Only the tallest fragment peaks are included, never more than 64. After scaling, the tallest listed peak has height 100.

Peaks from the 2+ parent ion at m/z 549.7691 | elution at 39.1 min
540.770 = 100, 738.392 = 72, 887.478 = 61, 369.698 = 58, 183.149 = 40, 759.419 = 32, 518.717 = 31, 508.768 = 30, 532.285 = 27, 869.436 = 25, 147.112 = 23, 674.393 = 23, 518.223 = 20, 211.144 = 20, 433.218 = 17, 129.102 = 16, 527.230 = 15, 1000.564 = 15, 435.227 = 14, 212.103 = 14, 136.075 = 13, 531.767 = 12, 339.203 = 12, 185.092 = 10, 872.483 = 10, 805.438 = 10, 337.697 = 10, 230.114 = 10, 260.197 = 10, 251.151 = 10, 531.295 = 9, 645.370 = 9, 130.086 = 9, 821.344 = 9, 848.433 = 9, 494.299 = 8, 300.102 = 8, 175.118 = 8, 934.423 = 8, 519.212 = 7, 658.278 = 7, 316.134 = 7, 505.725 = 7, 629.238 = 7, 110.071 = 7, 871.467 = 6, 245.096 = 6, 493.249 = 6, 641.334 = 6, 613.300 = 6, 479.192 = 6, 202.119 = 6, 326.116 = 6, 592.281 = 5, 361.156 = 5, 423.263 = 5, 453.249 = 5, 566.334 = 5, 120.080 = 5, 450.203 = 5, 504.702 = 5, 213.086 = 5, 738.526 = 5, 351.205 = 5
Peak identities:
  540.770 precursor-H2O++
  738.392 y6
  369.698 y6++
  869.436 y7
  147.112 y1
  674.393 y6-CH4SO
  129.102 y1-H2O
  212.103 b2-H2O
  136.075 Y immonium
  337.697 y6-CH4SO++
  230.114 b2
  260.197 y2
  130.086 y1-NH3
  821.344 b7-H2O
  494.299 y4
  934.423 b8-H2O
  658.278 b6-H2O
  316.134 int PM(ox)A
  245.096 int PM(ox)
  641.334 y5
  202.119 a2
  592.281 int PM(ox)AYI
  361.156 b3
  423.263 y3
  213.086 b2-NH3
Putative IDs: {"QTMPM(ox)AYIK": "99%"}
Modified residues: oxidation on M5; Calculated monoisotopic mass: 1097.5249 Da; Share of listed intensity explained: 47%; Backbone bonds with an ion: 7 of 8; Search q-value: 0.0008; Neutral mass: 1097.524 Da

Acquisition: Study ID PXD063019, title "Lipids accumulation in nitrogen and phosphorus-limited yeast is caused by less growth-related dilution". Organisms in this study: Yarrowia lipolytica and Rhodotorula toruloides. Experimental condition: strain: IFO0880; material: cells; method: label-free data-dependent acquisition, Orbitrap Fusion Lumos. enzyme=trypsin. Method used for fragmentation: HCD.